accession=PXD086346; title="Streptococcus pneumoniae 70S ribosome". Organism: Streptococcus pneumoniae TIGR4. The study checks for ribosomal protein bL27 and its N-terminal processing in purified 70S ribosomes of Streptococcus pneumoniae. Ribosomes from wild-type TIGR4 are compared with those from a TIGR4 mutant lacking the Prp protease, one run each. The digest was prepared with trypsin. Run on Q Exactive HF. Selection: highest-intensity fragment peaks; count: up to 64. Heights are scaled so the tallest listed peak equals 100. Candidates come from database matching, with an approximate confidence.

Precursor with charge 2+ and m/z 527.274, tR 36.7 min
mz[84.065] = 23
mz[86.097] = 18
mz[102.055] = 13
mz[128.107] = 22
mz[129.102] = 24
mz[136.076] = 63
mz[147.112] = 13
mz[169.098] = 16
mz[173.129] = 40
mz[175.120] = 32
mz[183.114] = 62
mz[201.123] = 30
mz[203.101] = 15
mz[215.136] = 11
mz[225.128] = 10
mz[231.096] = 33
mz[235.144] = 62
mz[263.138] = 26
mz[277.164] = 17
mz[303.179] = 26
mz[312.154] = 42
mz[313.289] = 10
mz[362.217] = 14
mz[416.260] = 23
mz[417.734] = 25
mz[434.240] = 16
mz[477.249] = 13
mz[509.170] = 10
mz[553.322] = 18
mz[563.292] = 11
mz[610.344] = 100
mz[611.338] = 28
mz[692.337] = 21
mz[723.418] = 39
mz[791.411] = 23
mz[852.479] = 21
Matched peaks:
102.055	Imm-E
129.102	y1-H2O
136.076	Imm-Y
147.112	y1
235.144	a2
263.138	b2
563.292	y4
692.337	y5
791.411	y6
Peptide call: YVVEEMRK
Match confidence: 98%
Molecular formula: C46H76N12O14S
Monoisotopic mass: 1052.5325 Da
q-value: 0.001
Observed mass: 1052.533 Da
Order taken from the database: Y1-V2, E5-R7